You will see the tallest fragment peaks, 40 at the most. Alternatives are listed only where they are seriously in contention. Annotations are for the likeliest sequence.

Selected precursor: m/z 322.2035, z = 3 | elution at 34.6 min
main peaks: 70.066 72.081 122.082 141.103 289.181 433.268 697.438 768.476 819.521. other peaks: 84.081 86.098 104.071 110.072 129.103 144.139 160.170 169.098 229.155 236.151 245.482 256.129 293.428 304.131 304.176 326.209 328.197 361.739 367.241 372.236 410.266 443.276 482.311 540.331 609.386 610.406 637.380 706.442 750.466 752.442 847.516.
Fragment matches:
y2 +PL: 229.155
y3 +P: 326.209
y4 +R: 482.311
y5 +K: 610.406
y6 +S: 697.438
y7 +A: 768.476
y8++ +P: 433.268
y8+++: 289.181
y7-H2O: 750.466
y8-H2O: 847.516
PA-CO internal: 141.103
PA internal: 169.098
PAS internal: 256.129
SKR internal: 372.236
ASKR internal: 443.276
PASKR internal: 540.331
PASKRP internal: 637.380
imm P: 70.066
imm V: 72.081
imm K-NH3: 84.081
imm L/I: 86.098
Best match: VPASKRPPL
Chance of being right: 99%
Also possible: -
PTMs: none | Monoisotopic mass: 963.5866 Da | Precursor mass error: +2.2 ppm | Explained intensity: 76% | Bond coverage: 7 of 8 | Taxon: Homo sapiens | Neutral mass: 963.589 Da

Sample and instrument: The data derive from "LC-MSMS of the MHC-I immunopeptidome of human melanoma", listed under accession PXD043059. Taxon: Homo sapiens. Sample conditions: extract: MHC class I immunoprecipitated peptides. The peptides under study were measured in the absence of a protease digestion step. The mass spectrometer used for acquisition was orbitrap.